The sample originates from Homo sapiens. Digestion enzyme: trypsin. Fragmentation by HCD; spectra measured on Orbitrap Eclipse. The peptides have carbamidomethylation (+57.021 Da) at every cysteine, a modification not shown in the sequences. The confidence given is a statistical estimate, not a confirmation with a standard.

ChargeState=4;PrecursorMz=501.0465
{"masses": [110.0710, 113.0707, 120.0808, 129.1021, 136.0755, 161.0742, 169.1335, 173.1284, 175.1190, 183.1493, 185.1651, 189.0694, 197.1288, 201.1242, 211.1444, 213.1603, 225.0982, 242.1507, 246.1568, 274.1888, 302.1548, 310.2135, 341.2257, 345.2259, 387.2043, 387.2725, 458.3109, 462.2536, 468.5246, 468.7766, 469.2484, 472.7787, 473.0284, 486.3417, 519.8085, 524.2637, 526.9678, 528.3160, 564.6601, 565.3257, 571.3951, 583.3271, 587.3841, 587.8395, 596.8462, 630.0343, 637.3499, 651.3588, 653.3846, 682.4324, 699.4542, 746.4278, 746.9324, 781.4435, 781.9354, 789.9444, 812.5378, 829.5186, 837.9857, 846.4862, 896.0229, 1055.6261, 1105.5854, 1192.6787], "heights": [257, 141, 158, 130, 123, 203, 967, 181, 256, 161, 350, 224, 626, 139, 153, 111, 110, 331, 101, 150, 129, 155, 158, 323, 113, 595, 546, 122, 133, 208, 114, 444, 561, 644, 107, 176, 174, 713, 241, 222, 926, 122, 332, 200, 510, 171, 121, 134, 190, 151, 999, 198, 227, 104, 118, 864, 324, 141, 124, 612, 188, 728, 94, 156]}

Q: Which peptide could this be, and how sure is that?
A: {"IPVLSWIHPENKTVIVR": 0.99}

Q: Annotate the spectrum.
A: 169.1335 [int(PV-28)], 789.9444 [y13(2+)], 1055.6261 [y9], 528.3160 [y9(2+)], 486.3417 [y4], 197.1288 [int(PV)], 846.4862 [y14(2+)], 387.2725 [y3], 473.0284 [y16(4+) M+1], 596.8462 [y10(2+)], 472.7787 [y16(4+)], 185.1651 [int(VL-28)], 587.3841 [y5], 110.0710 [Imm-H], 175.1190 [y1], 564.6601 [y14(3+)], 746.9324 [y12(2+) M+1], 587.8395 [y10-18(2+)], 746.4278 [y12(2+)], 653.3846 [y11(2+)], 896.0229 [y15(2+)], 173.1284 [int(LS-28)], 524.2637 [int(SWIH)], 526.9678 [y13(3+)], 630.0343 [y16(3+)], 183.1493 [a2], 1192.6787 [y10], 310.2135 [b3], 211.1444 [b2], 274.1888 [y2], 201.1242 [int(LS)], 583.3271 [int(PVLSW)], 387.2043 [int(LSW)], 213.1603 [int(VL)]